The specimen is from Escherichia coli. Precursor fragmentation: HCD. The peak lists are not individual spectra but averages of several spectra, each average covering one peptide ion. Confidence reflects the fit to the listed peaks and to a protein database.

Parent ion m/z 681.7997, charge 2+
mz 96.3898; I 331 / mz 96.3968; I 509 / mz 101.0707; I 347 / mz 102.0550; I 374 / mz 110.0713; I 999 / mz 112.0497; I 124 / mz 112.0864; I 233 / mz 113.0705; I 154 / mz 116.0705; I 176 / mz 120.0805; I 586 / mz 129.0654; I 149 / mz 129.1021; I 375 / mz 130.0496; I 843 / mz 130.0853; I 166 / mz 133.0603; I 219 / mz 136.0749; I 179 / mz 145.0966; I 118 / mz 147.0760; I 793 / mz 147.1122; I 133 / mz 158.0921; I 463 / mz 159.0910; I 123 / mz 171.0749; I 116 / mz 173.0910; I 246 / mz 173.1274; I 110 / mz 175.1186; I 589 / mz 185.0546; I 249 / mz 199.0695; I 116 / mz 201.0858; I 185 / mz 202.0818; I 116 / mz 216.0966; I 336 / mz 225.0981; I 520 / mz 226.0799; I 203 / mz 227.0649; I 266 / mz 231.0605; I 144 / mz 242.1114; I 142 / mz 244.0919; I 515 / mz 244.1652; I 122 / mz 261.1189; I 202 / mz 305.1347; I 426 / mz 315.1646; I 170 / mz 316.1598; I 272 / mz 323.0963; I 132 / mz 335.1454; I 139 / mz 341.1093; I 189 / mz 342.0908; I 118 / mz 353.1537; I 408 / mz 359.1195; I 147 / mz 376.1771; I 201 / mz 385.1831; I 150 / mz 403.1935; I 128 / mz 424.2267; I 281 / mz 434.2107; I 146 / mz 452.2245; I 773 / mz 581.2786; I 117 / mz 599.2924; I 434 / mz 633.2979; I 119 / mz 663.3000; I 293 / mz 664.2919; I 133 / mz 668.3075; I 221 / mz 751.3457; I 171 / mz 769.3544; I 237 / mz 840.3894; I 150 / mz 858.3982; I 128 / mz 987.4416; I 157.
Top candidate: HSQVFSTAEDNQ - 0.99
Mods: none | Matched intensity: 55% | Backbone bonds with an ion: 7 of 11 | Species: Escherichia coli
Matched peaks:
110.0713 → immonium H
130.0496 → y1-NH3
147.0760 → y1
452.2245 → b4
120.0805 → immonium F
225.0981 → b2
244.0919 → y2-NH3
599.2924 → b5
353.1537 → b3
102.0550 → immonium E
101.0707 → immonium Q
216.0966 → int(SQ)
424.2267 → a4
173.0910 → int(TA)
769.3544 → b7-H2O
668.3075 → b6-H2O
261.1189 → y2
201.0858 → int(AE)
315.1646 → int(SQV)
987.4416 → b9
385.1831 → b7-H2O(2+)
129.0654 → y1-H2O
359.1195 → y3-NH3
434.2107 → b4-H2O
335.1454 → b3-H2O
145.0966 → int(TA-CO)
581.2786 → b5-H2O